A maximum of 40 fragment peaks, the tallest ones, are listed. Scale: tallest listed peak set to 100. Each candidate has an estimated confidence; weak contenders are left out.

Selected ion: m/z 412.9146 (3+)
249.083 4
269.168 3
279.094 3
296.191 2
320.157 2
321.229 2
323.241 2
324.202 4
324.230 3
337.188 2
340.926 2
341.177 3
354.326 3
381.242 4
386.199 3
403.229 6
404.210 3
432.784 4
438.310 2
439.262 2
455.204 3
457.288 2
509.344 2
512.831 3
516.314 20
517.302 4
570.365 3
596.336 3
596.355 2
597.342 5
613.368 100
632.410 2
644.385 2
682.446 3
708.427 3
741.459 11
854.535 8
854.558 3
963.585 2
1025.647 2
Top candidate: DPAVLKPLLDR 99%
Mods: none; Theoretical neutral mass: 1235.7238 Da; Precursor mass error: -1.5 ppm; Bonds covered: 6 of 10; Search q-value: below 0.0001; Source protein: Myo-inositol catabolism protein IolE (iolE, A0A0H3C7Q5); Protein positions: 50-60; Organism: Caulobacter vibrioides; Measured neutral mass: 1235.722 Da; Order not fixed by the main ion series: D1-P2, A3-V4, L9-R11
Matched peaks: 324.230 -> internal PLL; 386.199 -> y3-NH3; 403.229 -> y3; 438.310 -> internal VLKP; 509.344 -> internal PAVLK; 512.831 -> y9^2; 516.314 -> y4; 596.336 -> y5-NH3; 613.368 -> y5; 741.459 -> y6; 854.535 -> y7

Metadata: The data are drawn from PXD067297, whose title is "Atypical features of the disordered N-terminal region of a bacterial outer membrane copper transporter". Sample organism: Caulobacter vibrioides NA1000. Sample details: strain: NA1000; medium: PYE. The digestion used trypsin. Measurements were performed with timsTOF Pro as the instrument.